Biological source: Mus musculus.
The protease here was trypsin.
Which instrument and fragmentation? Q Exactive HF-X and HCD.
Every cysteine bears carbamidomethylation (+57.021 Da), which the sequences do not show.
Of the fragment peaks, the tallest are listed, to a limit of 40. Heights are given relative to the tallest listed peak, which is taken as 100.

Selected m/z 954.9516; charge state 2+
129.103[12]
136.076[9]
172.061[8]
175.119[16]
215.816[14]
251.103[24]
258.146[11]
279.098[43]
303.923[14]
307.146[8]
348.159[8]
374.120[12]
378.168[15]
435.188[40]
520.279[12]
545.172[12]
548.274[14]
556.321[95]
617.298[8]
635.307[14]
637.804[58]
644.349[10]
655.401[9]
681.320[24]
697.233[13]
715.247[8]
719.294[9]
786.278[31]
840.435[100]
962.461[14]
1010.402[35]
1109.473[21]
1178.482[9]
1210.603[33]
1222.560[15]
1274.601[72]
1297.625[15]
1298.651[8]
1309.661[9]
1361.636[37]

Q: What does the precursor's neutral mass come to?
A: Evaluating 2 × (m/z − 1.00728) gives 1907.889 Da.

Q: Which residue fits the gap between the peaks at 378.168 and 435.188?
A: The two peaks differ by 57.020; this matches glycine (G), residue mass 57.021.

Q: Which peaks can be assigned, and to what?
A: 175.119: y_1; 556.321: y_5; 962.461: y_8; 1274.601: y_11; 637.804: y_11++; 1361.636: y_12; 681.320: y_12++; 279.098: b_2; 378.168: b_3; 435.188: b_4; 548.274: b_5; 635.307: b_6; 1210.603: y_11-CH4SO; 617.298: b_6-H2O; 251.103: a_2; 520.279: a_5; 258.146: internal GLS; 136.076: immonium Y

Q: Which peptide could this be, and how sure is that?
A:
- DYVGLSPSQCM(ox)VPANVR [0.98]

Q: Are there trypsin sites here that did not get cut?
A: None.